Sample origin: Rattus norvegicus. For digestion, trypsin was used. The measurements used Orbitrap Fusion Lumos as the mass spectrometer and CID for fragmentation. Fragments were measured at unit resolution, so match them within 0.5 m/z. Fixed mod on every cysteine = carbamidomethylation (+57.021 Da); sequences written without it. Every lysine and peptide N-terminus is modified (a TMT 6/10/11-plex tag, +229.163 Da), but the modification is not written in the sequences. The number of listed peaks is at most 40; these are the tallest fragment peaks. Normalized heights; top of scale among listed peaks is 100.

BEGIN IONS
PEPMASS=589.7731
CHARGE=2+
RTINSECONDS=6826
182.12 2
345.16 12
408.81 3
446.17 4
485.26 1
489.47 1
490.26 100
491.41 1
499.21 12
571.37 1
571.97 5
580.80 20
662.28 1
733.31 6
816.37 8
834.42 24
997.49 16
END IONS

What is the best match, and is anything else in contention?
#1 SEDTATYY (99%)

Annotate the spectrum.
y1	182.12
y2	345.16
b4	662.28
b6	834.42
b7	997.49
y4-H2O	499.21
b6-H2O	816.37
precursor-H2O++	580.80

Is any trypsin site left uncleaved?
Missed cleavages: none.

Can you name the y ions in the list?
y1 and y2.

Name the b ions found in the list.
b4, b6 and b7.